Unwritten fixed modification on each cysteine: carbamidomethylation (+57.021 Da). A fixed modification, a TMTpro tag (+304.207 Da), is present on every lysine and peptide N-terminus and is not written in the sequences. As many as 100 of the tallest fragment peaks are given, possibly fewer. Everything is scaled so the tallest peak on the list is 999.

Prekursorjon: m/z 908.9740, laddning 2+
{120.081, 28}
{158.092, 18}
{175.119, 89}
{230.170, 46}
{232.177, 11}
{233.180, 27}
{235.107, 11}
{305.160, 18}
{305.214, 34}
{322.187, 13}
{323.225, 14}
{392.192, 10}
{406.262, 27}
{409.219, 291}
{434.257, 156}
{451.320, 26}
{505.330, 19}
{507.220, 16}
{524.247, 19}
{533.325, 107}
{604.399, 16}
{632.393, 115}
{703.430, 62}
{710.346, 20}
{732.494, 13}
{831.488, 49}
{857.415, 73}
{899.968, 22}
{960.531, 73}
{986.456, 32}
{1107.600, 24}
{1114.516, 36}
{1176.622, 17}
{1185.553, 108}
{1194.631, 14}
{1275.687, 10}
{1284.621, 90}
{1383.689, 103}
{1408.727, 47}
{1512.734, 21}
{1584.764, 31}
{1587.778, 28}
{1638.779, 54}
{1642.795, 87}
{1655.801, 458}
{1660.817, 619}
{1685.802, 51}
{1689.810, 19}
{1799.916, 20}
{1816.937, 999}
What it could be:
  EVVAQEFSVDSFR | secure
Modified residues: only the fixed ones
Calculated monoisotopic mass: 1815.9328 Da
Matched intensity: 64%
Backbone bonds with an ion: 12 of 12
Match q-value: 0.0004
Protein: CD59 glycoprotein (LOC103048314, A0A9F2WAR6)
Organism: Python bivittatus
Neutral mass: 1815.933 Da
Order not shown by the fragments: none
Assigned peaks: 120.081 is immonium F; 158.092 is y1-NH3; 175.119 is y1; 235.107 is FS internal; 305.160 is y2-NH3; 305.214 is whole tag; 322.187 is y2; 392.192 is y3-NH3; 406.262 is a1; 409.219 is y3; 434.257 is b1; 505.330 is a2; 507.220 is y4-NH3; 524.247 is y4; 533.325 is b2; 604.399 is a3; 632.393 is b3; 703.430 is b4; 710.346 is y6; 831.488 is b5; 857.415 is y7; 899.968 is p-H2O 2+; 960.531 is b6; 986.456 is y8; 1107.600 is b7; 1114.516 is y9; 1176.622 is b8-H2O; 1185.553 is y10; 1194.631 is b8; 1275.687 is b9-H2O; 1284.621 is y11; 1383.689 is y12; 1408.727 is b10; 1816.937 is p

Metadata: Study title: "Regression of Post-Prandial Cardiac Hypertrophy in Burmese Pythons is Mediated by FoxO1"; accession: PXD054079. The sample analysed here came from Python bivittatus. Digestion enzyme: trypsin. Spectra from Q Exactive HF-X. The software merged each recognised isotope cluster into one peak at charge 1.